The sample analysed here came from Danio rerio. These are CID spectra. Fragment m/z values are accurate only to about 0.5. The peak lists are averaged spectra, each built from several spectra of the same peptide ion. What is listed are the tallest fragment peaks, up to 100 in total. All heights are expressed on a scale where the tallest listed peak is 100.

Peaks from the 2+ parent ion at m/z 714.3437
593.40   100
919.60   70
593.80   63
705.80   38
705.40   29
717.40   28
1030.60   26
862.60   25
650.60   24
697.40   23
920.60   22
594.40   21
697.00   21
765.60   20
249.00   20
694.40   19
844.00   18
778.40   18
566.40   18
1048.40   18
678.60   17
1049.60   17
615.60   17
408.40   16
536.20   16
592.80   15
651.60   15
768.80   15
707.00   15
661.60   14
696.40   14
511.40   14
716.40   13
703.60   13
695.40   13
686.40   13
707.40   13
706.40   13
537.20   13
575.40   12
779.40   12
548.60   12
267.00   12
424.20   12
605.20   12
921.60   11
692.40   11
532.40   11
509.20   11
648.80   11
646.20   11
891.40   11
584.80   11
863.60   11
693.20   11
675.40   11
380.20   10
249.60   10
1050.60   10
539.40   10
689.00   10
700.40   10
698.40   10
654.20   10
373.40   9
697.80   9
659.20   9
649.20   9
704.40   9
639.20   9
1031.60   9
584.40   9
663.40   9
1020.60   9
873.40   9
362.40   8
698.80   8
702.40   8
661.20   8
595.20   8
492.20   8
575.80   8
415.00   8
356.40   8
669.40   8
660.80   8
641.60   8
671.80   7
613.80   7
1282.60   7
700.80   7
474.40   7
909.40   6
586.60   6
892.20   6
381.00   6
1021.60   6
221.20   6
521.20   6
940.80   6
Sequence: IEHEGPDLEGGFK
Conf.: high
Modifications: none
Explained intensity: 29%
Backbone bonds with an ion: 8 of 12
Labelled peaks:
- b3-H2O, 362.40
- b3, 380.20
- y4, 408.40
- b4, 509.20
- b5, 566.40
- y11^2, 593.40
- b12^2, 641.60
- y6, 650.60
- b6, 663.40
- precursor-H2O^2, 705.80
- y7, 765.60
- b7, 778.40
- y8, 862.60
- y8 13C, 863.60
- y9, 919.60
- y9 13C, 920.60
- b9, 1020.60
- b9 13C, 1021.60